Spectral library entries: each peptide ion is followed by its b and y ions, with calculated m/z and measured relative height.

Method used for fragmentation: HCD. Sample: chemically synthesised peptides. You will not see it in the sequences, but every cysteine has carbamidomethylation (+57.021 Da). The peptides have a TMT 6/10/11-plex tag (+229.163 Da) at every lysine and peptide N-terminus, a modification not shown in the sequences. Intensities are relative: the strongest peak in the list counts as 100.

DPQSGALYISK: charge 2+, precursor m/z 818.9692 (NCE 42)
345.197 100 b1+
376.276 23 y1+
463.308 35 y2+
570.308 10 b3+
576.392 16 y3+
657.341 6 b4+
714.362 13 b5+
739.455 11 y4+
785.399 21 b6+
852.539 5 y5+
898.483 12 b7+
923.576 2 y6+
980.598 2 y7+
1061.547 5 b8+
1067.630 3 y8+
1292.741 4 y10+

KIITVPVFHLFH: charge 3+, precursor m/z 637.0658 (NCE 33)
156.077 69 y1+
294.218 5 b1++
303.145 43 y2+
350.760 9 b2++
407.302 13 b3++
416.229 13 y3+
448.742 4 y7++
457.826 17 b4++
507.360 39 b5++
553.288 5 y4+
555.886 4 b6++
587.428 2 b1+
605.420 58 b7++
678.955 100 b8++
700.357 2 y5+
747.484 41 b9++
804.026 19 b10++
813.596 2 b3+
877.560 13 b11++
896.478 8 y7+
914.644 3 b4+
1013.712 13 b5+
1096.594 2 y9+
1209.833 3 b7+
1356.902 11 b8+

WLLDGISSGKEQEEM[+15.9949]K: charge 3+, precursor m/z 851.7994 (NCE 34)
376.276 33 y1+
416.250 88 b1+
523.311 5 y2+
529.334 63 b2+
642.418 30 b3+
652.354 5 y3+
757.445 100 b4+
758.450 47 b10++
770.408 2 y9++
781.396 5 y4+
813.924 5 y10++
814.466 28 b5+
822.972 14 b11++
887.001 9 b12++
898.977 14 y12++
927.550 19 b6+
951.522 14 b13++
956.490 7 y13++
1013.032 5 y14++
1014.582 9 b7+
1016.044 12 b14++
1069.574 5 y15++
1089.561 5 b15++
1101.614 7 b8+
1158.636 14 b9+

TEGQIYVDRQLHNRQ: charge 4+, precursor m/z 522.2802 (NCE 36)
277.643 2 y4++
303.178 1 y2+
317.846 2 y7+++
331.218 6 b1+
389.211 2 y9+++
417.220 8 y3+
443.565 8 y10+++
460.260 18 b2+
476.265 17 y7++
481.260 2 y11+++
517.282 26 b3+
533.779 14 y8++
554.279 7 y4+
583.313 50 y9++
645.341 57 b4+
646.346 15 b9++
647.348 4 b14+++
664.845 100 y10++
667.363 3 y5+
710.375 2 b10++
721.387 25 y11++
758.425 10 b5+
795.422 2 y6+

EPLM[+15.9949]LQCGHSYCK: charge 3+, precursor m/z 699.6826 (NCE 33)
359.213 59 b1+
376.276 32 y1+
456.266 5 b2+
462.234 35 y5++
490.745 13 y6++
536.306 45 y2+
569.350 25 b3+
570.760 26 y7++
634.789 6 y8++
656.323 29 b9++
691.331 17 y9++
716.385 30 b4+
764.849 3 y10++
781.371 3 b11++
786.402 100 y4+
829.469 13 b5+
869.917 14 y12++
923.461 12 y5+
957.528 10 b6+
980.482 17 y6+
1117.558 4 b7+
1140.513 14 y7+
1174.580 9 b8+

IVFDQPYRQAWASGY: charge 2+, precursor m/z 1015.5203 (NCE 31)
182.081 7 y1+
239.103 8 y2+
326.135 7 y3+
343.254 81 b1+
397.172 4 y4+
442.323 49 b2+
583.251 5 y5+
589.391 12 b3+
624.851 9 b8++
688.880 6 b9++
704.418 100 b4+
724.398 13 b10++
817.438 24 b11++
832.477 22 b5+
852.957 26 b12++
896.473 16 b13++
924.983 12 b14++
938.448 3 y8+
1092.593 2 b7+
1198.564 9 y10+
1326.623 12 y11+
1441.650 1 y12+